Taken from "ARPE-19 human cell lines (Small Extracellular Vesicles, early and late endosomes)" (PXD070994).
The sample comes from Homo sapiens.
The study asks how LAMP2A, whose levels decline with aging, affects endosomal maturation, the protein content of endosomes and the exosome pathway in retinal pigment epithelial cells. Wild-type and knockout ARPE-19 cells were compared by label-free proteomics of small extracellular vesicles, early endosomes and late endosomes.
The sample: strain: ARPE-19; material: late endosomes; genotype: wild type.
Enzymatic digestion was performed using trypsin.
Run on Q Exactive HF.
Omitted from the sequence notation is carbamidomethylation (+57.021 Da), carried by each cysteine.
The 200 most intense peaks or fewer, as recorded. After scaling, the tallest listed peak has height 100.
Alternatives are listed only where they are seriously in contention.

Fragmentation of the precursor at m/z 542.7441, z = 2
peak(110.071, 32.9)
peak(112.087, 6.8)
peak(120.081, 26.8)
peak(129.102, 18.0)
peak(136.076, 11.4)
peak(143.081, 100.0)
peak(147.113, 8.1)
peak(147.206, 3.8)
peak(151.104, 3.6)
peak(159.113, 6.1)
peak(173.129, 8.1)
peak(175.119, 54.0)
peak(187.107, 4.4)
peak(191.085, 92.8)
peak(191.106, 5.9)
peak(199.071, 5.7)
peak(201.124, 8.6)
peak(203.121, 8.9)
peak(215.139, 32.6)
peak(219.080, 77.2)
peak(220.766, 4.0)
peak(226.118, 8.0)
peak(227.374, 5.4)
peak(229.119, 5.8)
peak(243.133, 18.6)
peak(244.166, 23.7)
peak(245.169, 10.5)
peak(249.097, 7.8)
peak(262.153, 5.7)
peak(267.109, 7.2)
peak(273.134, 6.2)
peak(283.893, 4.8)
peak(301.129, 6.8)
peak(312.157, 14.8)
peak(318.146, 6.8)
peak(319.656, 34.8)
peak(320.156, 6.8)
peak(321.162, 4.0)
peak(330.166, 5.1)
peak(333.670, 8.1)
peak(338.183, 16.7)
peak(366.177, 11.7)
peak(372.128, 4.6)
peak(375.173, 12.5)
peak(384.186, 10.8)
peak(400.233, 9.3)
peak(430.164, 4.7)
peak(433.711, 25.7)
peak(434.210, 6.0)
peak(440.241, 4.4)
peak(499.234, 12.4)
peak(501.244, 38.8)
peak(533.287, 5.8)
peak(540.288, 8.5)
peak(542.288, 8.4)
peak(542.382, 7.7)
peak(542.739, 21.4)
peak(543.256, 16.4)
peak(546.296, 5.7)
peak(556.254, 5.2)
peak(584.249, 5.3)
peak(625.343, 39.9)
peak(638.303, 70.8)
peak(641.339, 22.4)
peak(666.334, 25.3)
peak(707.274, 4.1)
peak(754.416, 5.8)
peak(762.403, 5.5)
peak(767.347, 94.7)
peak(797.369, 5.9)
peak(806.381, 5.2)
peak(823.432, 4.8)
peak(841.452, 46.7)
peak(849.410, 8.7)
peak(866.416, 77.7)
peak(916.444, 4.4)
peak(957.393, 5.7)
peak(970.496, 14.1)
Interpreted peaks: 175.12 [y(1) +R]; 338.18 [y(2) +Y]; 501.24 [y(3) +Y]; 638.30 [y(4) +H]; 319.66 [y(4) 2+]; 767.35 [y(5) +E]; 866.42 [y(6) +V]; 433.71 [y(6) 2+]; 499.23 [y(7) 2+ +M]; 219.08 [b(2) +SM]; 318.15 [b(3) +V]; 584.25 [b(5) +EH]; 375.17 [y(5)-H2O 2+]; 191.09 [a(2)]; 556.25 [a(5)]; 201.12 [VE-CO internal]; 229.12 [VE internal]; 249.10 [EH-H2O internal]; 267.11 [EH internal]; 273.13 [HY-CO internal]; 301.13 [HY internal]; 366.18 [VEH internal]; 110.07 [Imm-H]; 112.09 [Imm-R-NH3]; 136.08 [Imm-Y]; 320.16 [y(4) 2+ isotope]; 434.21 [y(6) 2+ isotope]
Match: SMVEHYYR
ID confidence: highly likely
Modified residues: none
Chemical formula: C48H69N13O14S
Mass error: -6.6 ppm
Intensity explained: 53%
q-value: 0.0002
Protein's organism: Homo sapiens
Observed mass: 1083.474 Da
Order not fixed by the main ion series: none